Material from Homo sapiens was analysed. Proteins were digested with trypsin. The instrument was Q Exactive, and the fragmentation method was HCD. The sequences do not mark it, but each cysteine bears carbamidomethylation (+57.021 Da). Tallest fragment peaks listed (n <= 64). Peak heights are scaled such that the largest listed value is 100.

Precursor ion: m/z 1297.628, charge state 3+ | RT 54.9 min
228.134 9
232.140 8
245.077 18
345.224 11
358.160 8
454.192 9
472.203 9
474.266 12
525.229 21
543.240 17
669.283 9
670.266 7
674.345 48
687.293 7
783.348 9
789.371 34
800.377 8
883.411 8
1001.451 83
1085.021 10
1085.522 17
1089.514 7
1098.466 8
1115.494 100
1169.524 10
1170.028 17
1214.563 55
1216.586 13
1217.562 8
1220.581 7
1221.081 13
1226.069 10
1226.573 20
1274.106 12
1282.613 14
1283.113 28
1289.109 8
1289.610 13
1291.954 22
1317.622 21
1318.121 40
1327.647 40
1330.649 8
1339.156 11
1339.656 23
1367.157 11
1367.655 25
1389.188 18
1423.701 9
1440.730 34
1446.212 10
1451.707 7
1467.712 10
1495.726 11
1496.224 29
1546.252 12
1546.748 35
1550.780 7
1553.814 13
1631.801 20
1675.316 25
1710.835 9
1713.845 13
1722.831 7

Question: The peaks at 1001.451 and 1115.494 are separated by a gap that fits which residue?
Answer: A difference of 114.043 is observed; it matches asparagine (N), residue mass 114.043.

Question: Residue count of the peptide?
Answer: It has 37 residues.

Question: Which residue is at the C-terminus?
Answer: R (arginine).

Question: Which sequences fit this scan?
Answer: EDLNASGLTGSIVGHVGDGNFHCILLVNPDDAEELGR - confident

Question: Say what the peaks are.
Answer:
  232.14 y2
  345.22 y3
  474.27 y4
  674.35 y6
  789.37 y7
  1001.45 y9
  1115.49 y10
  1214.56 y11
  1327.65 y12
  1440.73 y13
  1553.81 y14
  1713.85 y15
  1085.02 y19++
  1220.58 y22++
  1289.11 y23++
  1317.62 y24++
  1367.16 y25++
  1423.70 y26++
  1495.73 y28++
  1546.25 y29++
  245.08 b2
  358.16 b3
  472.20 b4
  543.24 b5
  687.29 b7
  800.38 b8
  1451.71 b15
  1550.78 b16
  1722.83 b18
  1089.51 b22++
  1169.52 b23++
  1226.07 b24++
  1282.61 b25++
  1339.16 b26++
  1098.47 y10-NH3
  454.19 b4-H2O
  525.23 b5-H2O
  669.28 b7-H2O
  670.27 b7-NH3
  783.35 b8-NH3
  883.41 b9-H2O
  1217.56 b24-NH3++
  1274.11 b25-NH3++
  1330.65 b26-NH3++
  1291.95 precursor-NH3+++
  228.13 int. LN
  1085.52 y19++ isotope
  1170.03 b23++ isotope
  1221.08 y22++ isotope
  1226.57 b24++ isotope
  1283.11 b25++ isotope
  1289.61 y23++ isotope
  1318.12 y24++ isotope
  1339.66 b26++ isotope
  1367.66 y25++ isotope
  1496.22 y28++ isotope
  1546.75 y29++ isotope

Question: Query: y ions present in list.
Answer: y2, y3, y4, y6, y7, y9, y10, y11, y12, y13, y14, y15, y19, y22, y23, y24, y25, y26, y28 and y29.